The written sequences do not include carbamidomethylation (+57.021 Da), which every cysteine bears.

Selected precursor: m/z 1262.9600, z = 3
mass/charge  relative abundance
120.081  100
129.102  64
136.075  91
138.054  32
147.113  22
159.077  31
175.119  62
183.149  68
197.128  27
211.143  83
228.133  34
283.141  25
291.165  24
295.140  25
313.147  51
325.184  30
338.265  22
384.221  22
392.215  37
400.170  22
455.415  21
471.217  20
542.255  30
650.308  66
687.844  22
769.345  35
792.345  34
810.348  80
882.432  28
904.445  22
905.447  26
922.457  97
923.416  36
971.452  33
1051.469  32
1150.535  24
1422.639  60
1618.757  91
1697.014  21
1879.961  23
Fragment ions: y1 (147.113); y3 (291.165); y4 (392.215); y8 (650.308); y9 (810.348); y10 (923.416); y11 (1051.469); y12 (1150.535); y16 (1422.639); y18 (1618.757); b8 (922.457); y1-H2O (129.102); b7-NH3 (792.345); b8-H2O (904.445); b8-NH3 (905.447); a2 (283.141); int PI-CO (183.149); int PV (197.128); int PI (211.143); int VQ (228.133); int PSQ (313.147); int NPI (325.184); int PSQSA (471.217); int PSQSAA (542.255); immonium F (120.081); immonium Y (136.075)
Best hit: YFSSNPIIPSQSAASSAIAFQPVGTGGVQLCGGGSTGSK picked at isotope +1
Confidence in the match: 85%
Alternative assignments: none in contention
Formula: C164H257N45O56S
Intensity explained: 76%
Bond coverage: 11 of 38
Protein: Corneodesmosin (CDSN, Q15517)
Observed mass: 3785.858 Da (M+1 peak)
Order not fixed by the main ion series: Y1-I8, P9-Q21, P22-V23, G24-G27, G32-S35, G37-S38

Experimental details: Sample origin: Homo sapiens. Sample conditions: material: peripheral blood mononuclear cells; treatment: inflammatory stimulation plus dexamethasone; extract: nuclear proteins; method: Q Exactive LC-MS/MS. enzyme=trypsin. Fragmented using HCD.